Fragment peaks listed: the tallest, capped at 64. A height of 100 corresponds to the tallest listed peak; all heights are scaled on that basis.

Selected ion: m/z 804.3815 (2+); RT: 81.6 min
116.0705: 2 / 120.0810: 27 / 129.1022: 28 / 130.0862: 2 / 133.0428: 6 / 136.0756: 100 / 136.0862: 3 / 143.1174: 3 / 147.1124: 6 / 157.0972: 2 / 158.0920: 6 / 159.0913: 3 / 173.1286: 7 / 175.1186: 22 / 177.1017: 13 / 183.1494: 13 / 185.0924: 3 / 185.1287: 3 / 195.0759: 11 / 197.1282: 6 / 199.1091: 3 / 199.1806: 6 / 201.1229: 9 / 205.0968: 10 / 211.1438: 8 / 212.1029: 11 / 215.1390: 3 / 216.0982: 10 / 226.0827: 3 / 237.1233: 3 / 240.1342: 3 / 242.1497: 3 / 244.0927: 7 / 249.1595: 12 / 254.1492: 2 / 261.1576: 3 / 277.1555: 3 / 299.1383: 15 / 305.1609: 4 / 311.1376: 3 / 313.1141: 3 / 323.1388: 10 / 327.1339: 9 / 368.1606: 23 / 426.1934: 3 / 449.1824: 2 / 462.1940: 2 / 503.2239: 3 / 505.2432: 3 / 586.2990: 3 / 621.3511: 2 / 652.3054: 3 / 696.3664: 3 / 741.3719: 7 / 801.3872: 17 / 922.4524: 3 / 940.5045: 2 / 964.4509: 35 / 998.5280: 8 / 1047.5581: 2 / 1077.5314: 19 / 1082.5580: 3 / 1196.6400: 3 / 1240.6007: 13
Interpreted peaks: y1 (175.1186), y4 (586.2990), y6 (801.3872), y7 (964.4509), y8 (1077.5314), y9 (1240.6007), b2 (205.0968), b3 (368.1606), y1-NH3 (158.0920), y2-NH3 (305.1609), a2 (177.1017), SQ internal (216.0982), YI-CO internal (249.1595), YI internal (277.1555), YY-CO internal (299.1383), FY internal (311.1376), YY internal (327.1339), F immonium (120.0810), Y immonium (136.0756)
Best candidate: GFYYIYSQTYFR (99%)
Mods: none
Molecular formula: C80H102N16O20
Precursor mass error: +1.8 ppm
Matched intensity: 60%
Source protein: Tumor necrosis factor ligand superfamily member 10 (TNFSF10, P50591)
Residues the ladder does not order: G1-F2, S7-Q8, T9-F11

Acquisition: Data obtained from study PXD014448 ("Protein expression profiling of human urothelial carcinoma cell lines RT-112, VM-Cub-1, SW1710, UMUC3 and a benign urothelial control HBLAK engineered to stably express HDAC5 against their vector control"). The analysed material came from Homo sapiens. Sample details: strain: SW1710; material: cultured cells; genotype: HDAC5 overexpression (lentiviral); health: urothelial carcinoma; medium: DMEM GlutaMAX with 10% fetal calf serum. Proteolytic enzyme: trypsin. Instrument and fragmentation method: Q Exactive, HCD.